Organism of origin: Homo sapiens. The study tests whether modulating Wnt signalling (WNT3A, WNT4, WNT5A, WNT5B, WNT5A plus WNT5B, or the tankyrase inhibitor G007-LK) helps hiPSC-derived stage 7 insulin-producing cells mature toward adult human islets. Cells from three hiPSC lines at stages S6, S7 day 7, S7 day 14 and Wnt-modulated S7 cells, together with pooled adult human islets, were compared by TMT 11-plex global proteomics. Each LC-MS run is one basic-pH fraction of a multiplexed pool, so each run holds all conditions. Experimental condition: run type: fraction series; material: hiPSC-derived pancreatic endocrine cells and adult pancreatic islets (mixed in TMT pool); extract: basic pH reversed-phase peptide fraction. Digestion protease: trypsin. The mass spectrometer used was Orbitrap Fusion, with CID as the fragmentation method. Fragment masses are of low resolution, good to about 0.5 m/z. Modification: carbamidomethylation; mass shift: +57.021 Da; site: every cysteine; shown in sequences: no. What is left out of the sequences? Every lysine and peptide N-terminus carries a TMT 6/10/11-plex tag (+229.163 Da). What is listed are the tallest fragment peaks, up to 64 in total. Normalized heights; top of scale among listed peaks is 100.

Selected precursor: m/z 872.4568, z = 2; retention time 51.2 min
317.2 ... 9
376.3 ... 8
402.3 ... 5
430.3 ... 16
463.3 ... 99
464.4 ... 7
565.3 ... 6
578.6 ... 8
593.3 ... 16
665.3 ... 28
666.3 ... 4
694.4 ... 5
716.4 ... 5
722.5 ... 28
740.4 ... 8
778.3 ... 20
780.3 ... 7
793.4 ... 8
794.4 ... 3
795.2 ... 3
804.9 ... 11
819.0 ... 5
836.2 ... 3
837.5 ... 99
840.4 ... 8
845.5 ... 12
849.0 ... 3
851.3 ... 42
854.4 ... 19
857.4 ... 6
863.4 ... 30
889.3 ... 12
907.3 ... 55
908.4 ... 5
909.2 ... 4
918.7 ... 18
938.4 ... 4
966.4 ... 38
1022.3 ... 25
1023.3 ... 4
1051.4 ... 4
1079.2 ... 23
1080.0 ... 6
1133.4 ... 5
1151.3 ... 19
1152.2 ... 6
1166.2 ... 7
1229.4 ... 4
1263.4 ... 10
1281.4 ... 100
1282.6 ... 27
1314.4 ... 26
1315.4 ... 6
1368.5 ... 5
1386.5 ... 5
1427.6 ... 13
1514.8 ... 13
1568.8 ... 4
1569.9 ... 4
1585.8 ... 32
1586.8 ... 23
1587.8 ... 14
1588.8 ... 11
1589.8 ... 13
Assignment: FSPDQENHPSK
P(correct): 50%
Neutral mass: 1742.899 Da
Fragment matches:
317.2 ... 9 n/a
376.3 ... 8 y1+
402.3 ... 5 n/a
430.3 ... 16 n/a
463.3 ... 99 y2+
464.4 ... 7 n/a
565.3 ... 6 n/a
578.6 ... 8 n/a
593.3 ... 16 n/a
665.3 ... 28 n/a
666.3 ... 4 n/a
694.4 ... 5 n/a
716.4 ... 5 n/a
722.5 ... 28 n/a
740.4 ... 8 n/a
778.3 ... 20 n/a
780.3 ... 7 n/a
793.4 ... 8 y5-H2O+
794.4 ... 3 n/a
795.2 ... 3 n/a
804.9 ... 11 n/a
819.0 ... 5 n/a
836.2 ... 3 n/a
837.5 ... 99 n/a
840.4 ... 8 n/a
845.5 ... 12 n/a
849.0 ... 3 n/a
851.3 ... 42 n/a
854.4 ... 19 n/a
857.4 ... 6 n/a
863.4 ... 30 precursor-H2O++
889.3 ... 12 n/a
907.3 ... 55 n/a
908.4 ... 5 n/a
909.2 ... 4 n/a
918.7 ... 18 n/a
938.4 ... 4 n/a
966.4 ... 38 n/a
1022.3 ... 25 n/a
1023.3 ... 4 n/a
1051.4 ... 4 y7-NH3+
1079.2 ... 23 n/a
1080.0 ... 6 n/a
1133.4 ... 5 n/a
1151.3 ... 19 n/a
1152.2 ... 6 n/a
1166.2 ... 7 n/a
1229.4 ... 4 n/a
1263.4 ... 10 n/a
1281.4 ... 100 b9+
1282.6 ... 27 b9+ M+1
1314.4 ... 26 n/a
1315.4 ... 6 n/a
1368.5 ... 5 b10+
1386.5 ... 5 n/a
1427.6 ... 13 n/a
1514.8 ... 13 n/a
1568.8 ... 4 n/a
1569.9 ... 4 n/a
1585.8 ... 32 n/a
1586.8 ... 23 n/a
1587.8 ... 14 n/a
1588.8 ... 11 n/a
1589.8 ... 13 n/a